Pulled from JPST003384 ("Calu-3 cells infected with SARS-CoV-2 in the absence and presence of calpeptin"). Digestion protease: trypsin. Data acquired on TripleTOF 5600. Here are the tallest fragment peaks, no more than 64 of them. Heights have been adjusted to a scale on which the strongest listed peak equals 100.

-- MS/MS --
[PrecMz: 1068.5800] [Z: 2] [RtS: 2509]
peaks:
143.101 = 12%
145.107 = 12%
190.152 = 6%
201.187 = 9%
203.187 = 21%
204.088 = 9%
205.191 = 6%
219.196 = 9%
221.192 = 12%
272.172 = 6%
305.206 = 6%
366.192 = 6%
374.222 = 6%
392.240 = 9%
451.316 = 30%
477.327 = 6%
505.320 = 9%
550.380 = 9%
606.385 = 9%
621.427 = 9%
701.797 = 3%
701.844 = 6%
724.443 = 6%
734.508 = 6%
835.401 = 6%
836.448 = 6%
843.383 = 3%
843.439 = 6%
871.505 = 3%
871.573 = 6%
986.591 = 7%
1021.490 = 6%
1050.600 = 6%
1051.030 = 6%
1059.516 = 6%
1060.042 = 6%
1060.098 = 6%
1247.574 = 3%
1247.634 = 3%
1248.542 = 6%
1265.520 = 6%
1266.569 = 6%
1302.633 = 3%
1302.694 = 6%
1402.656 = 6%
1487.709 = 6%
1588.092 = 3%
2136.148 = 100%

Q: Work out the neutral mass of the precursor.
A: The expression (m/z − 1.00728) × 2 evaluates to 2135.145 Da.

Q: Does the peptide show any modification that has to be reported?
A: Yes. Modification list: an iTRAQ 8-plex tag on the N-terminus and an iTRAQ 8-plex tag on K13.

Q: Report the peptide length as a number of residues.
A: 13 residues long.

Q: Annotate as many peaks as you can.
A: y1 451.316; y2 550.380; y3 621.427; y4 734.508; y5 871.573; y6 986.591; b1 392.240; b2 505.320; b3 606.385; b9 1402.656; b9(2+) 701.844; b12(2+) 843.439; b8-H2O 1247.574; a2 477.327; parent 2136.148

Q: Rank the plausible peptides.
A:
* [iTRAQ8plex]-SLTNDWEDHLAVK[iTRAQ8plex] [very strong]

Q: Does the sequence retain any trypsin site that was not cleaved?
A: Count: 0.